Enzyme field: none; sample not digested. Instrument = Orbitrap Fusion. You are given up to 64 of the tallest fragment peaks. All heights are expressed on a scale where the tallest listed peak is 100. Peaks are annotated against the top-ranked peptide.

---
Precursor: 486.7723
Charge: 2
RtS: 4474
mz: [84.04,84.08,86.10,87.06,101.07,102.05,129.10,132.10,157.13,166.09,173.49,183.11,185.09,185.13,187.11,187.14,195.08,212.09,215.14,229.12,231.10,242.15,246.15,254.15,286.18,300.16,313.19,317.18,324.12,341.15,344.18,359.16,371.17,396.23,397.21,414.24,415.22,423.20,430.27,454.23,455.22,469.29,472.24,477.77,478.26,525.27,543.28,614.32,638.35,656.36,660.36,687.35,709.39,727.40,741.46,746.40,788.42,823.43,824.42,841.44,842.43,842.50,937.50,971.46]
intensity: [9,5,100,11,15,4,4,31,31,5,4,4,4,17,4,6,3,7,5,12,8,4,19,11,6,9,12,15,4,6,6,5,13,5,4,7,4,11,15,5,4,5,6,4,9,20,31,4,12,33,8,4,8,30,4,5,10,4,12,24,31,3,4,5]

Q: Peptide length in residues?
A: The peptide is 9 residues long.

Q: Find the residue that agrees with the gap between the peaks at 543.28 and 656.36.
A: For a gap of 113.08, the match is leucine or isoleucine (L/I), with residue mass 113.08.

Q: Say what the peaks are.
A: 132.10 (y1); 246.15 (y2); 317.18 (y3); 430.27 (y4); 660.36 (y6); 788.42 (y7); 185.13 (b2); 313.19 (b3); 414.24 (b4); 543.28 (b5); 656.36 (b6); 727.40 (b7); 841.44 (b8); 229.12 (y2-17); 300.16 (y3-17); 396.23 (b4-18); 397.21 (b4-17); 525.27 (b5-18); 638.35 (b6-18); 709.39 (b7-18); 823.43 (b8-18); 824.42 (b8-17); 157.13 (a2); 477.77 (precursor-18(2+)); 478.26 (precursor-17(2+)); 231.10 (internal-TE); 242.15 (internal-LQ); 341.15 (internal-QTE-18); 344.18 (internal-TEI); 359.16 (internal-QTE); 415.22 (internal-TEIA); 472.24 (internal-LQTE); 84.04 (imm(E-18)); 86.10 (imm(L/I)); 87.06 (imm(N)); 101.07 (imm(Q)); 102.05 (imm(E))

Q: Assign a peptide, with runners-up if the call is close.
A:
#1 ALQTEIANL (confidence 0.99)

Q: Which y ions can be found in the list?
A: y1, y2, y3, y4, y6 and y7.

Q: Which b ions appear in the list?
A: b2, b3, b4, b5, b6, b7 and b8.